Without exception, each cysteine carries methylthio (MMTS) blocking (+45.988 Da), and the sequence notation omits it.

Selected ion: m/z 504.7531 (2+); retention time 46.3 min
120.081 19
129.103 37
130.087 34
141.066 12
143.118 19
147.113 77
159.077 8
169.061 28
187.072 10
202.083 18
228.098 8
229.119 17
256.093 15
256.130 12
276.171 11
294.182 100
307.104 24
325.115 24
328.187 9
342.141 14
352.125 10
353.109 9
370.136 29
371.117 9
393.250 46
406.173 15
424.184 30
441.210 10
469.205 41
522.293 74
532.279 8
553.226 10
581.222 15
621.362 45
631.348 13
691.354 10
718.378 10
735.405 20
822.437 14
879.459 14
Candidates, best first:
* EGSNVEVFK (0.99)
Mods: none | Chemical formula: C44H69N11O16 | Precursor error: -0.7 ppm | Backbone bonds with an ion: 8 of 8 | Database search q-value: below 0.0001 | Residues whose order the peaks leave open: none
Assigned peaks:
Imm-F: 120.081
y1-H2O: 129.103
y1-NH3: 130.087
y1: 147.113
a2: 159.077
b2-H2O: 169.061
b2: 187.072
int. SN: 202.083
int. VE: 229.119
b3-H2O: 256.093
y2-H2O: 276.171
y2: 294.182
int. VEV: 328.187
b4-H2O: 370.136
b4-NH3: 371.117
y3: 393.250
b5-H2O: 469.205
y4: 522.293
y5: 621.362
y6-NH3: 718.378
y6: 735.405
y7: 822.437
y8: 879.459

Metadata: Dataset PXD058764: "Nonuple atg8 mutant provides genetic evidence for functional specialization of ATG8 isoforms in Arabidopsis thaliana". Sampled organism(s): Arabidopsis thaliana. The sample was digested using trypsin. Note that the data were acquired on Orbitrap Exploris 480 with HCD fragmentation.